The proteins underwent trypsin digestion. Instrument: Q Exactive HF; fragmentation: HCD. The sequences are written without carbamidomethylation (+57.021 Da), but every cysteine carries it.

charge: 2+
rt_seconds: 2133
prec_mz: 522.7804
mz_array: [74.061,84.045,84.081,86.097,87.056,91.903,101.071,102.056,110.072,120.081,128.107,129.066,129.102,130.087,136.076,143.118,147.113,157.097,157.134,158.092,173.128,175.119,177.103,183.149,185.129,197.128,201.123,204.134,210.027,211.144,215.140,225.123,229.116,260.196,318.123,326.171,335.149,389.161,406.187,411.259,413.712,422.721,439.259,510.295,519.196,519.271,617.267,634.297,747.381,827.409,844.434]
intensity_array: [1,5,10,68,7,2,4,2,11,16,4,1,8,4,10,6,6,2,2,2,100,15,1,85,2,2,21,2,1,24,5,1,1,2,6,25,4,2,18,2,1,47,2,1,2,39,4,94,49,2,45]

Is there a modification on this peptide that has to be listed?
Modifications to report: none.

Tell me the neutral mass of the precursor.
1043.546 Da, found by subtracting 1.00728 from the m/z and multiplying the difference by 2.

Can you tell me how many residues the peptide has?
Number of residues: 9.

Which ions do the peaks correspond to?
86.097 -> imm. L/I | 157.134 -> int LA-CO | 158.092 -> y1-NH3+ | 173.128 -> a2+ | 175.119 -> y1+ | 183.149 -> int LP-CO | 185.129 -> int LA | 201.123 -> b2+ | 211.144 -> int LP | 229.116 -> int LD | 318.123 -> y2-NH3+ | 326.171 -> int PLD | 335.149 -> y2+ | 389.161 -> y3-NH3+ | 406.187 -> y3+ | 411.259 -> b4+ | 413.712 -> y7-H2O++ | 422.721 -> y7++ | 510.295 -> int PLDLA | 519.271 -> y4+ | 617.267 -> y5-NH3+ | 634.297 -> y5+ | 747.381 -> y6+ | 827.409 -> y7-NH3+ | 844.434 -> y7+

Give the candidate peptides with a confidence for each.
SLPLDLACR 0.99

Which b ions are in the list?
b2 and b4.